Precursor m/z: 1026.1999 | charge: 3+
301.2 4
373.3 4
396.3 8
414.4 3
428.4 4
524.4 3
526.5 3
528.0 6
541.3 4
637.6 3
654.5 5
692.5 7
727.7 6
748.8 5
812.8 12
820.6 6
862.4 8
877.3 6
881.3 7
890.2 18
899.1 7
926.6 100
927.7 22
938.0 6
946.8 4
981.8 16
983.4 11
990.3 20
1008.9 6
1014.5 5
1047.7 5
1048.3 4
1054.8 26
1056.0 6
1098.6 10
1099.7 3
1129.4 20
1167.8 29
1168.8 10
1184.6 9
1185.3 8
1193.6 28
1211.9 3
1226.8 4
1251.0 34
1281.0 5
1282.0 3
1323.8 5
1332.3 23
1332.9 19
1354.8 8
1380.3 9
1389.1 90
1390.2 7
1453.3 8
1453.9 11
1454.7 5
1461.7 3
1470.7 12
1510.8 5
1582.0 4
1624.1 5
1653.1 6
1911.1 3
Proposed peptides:
#1 HYLYDQYDQQVGANTIIKPGLQASVVR | 99%
Modified residues: none
Elemental formula: C138H214N38O42
Monoisotopic mass: 3075.5778 Da
Error: +0.0 ppm
Share of listed intensity explained: 79%
Backbone bonds with an ion: 18 of 26
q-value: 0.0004
From protein: Phosphoribosylformylglycinamidine synthase subunit PurL (purL, A6QFS7)
Organism: Staphylococcus aureus
Measured neutral mass: 3075.578 Da
Order not fixed by the main ion series: N14-T15, P19-S24, V25-R27
Ions assigned:
- y3 +VVR, 373.3
- y9, 926.6
- y10 +K, 1054.8
- y10++, 528.0
- y11 +I, 1167.8
- y12 +I, 1281.0
- y14++ +NT, 748.8
- y16 +GA, 1624.1
- y16++, 812.8
- y17++ +V, 862.4
- y19++ +QQ, 990.3
- y20++ +D, 1047.7
- y21++ +Y, 1129.4
- y22++ +Q, 1193.6
- y23++ +D, 1251.0
- y24++ +Y, 1332.3
- y25++ +L, 1389.1
- y26++ +Y, 1470.7
- b2 +HY, 301.2
- b3 +L, 414.4
- b5 +YD, 692.5
- b6 +Q, 820.6
- b7 +Y, 983.4
- b8 +D, 1098.6
- b9 +Q, 1226.8
- b10 +Q, 1354.8
- b11 +V, 1453.9
- b11++, 727.7
- b12 +G, 1510.8
- b13 +A, 1582.0
- b15++ +NT, 899.1
- b3-H2O, 396.3
- b15-H2O++, 890.2
- b16-H2O++, 946.8
- y9 isotope, 927.7
- y10 isotope, 1056.0
- b8 isotope, 1099.7
- y11 isotope, 1168.8
- y12 isotope, 1282.0

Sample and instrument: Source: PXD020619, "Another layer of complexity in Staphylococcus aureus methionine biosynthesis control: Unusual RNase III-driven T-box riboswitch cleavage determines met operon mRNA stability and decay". The sample is from Staphylococcus aureus subsp. aureus str. Newman. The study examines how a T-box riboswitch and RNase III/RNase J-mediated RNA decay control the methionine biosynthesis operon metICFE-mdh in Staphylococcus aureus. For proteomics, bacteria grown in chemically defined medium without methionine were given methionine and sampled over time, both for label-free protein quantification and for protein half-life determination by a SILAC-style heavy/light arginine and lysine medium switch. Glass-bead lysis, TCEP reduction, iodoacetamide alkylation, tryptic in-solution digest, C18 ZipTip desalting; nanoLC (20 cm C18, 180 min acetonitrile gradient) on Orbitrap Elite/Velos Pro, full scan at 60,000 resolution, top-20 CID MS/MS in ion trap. Recorded for this sample: strain: Newman; material: cells; medium: chemically defined medium without methionine; treatment: methionine addition after methionine deprivation; dose: 10 mM methionine. Peptides were generated by digestion with trypsin. Low-resolution MS/MS; allow 0.5 m/z on fragment masses.